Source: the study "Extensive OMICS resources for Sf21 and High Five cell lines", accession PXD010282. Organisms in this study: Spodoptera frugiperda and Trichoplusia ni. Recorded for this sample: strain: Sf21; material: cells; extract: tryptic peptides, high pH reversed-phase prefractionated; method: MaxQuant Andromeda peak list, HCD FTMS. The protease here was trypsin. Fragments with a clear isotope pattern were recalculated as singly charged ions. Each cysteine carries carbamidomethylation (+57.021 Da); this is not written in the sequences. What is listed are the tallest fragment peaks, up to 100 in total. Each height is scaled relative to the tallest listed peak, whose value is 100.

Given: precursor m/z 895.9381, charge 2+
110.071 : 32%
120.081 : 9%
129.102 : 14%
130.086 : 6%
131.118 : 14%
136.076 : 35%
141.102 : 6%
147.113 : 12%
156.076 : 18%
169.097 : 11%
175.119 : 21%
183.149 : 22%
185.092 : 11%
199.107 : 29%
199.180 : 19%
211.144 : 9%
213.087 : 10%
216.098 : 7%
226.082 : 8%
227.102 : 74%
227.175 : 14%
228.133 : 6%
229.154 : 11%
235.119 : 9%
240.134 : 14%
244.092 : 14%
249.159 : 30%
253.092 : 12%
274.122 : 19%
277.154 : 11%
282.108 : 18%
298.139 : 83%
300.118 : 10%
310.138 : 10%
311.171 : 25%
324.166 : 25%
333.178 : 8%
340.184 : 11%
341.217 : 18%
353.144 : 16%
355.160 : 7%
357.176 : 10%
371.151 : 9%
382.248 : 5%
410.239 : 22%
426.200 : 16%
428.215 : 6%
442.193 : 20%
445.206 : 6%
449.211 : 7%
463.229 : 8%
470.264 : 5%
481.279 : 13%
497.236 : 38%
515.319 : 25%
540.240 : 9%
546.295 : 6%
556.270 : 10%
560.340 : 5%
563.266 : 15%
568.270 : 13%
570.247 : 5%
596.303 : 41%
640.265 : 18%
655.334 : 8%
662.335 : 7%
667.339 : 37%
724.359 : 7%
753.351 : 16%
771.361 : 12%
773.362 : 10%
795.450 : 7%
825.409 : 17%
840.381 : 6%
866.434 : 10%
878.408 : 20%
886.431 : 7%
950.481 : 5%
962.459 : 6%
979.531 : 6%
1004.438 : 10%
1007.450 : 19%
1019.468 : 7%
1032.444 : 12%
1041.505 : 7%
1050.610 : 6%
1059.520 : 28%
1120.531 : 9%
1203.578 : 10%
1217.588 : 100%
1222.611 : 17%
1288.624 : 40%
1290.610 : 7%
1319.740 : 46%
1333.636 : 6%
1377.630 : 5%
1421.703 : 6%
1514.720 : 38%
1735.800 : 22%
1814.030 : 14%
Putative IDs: {"YLPEAPIESEVTEGEK": 0.99}
Modified residues: none | Molecular formula: C79H123N17O30 | Calculated monoisotopic mass: 1789.8622 Da | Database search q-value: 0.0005
Ions assigned: y11 (1217.588); internal-PEA (298.139); y12 (1288.624); y14 (1514.720); immonium Y (136.076); a2 (249.159); y8 (878.408); y9 (1007.450); y5 (563.266); y1-18 (129.102); y1 (147.113); internal-LPE (340.184); b2 (277.154); y7-18 (773.362); b5-18 (556.270); y10 (1120.531); y3 (333.178); y6 (662.335); y1-17 (130.086)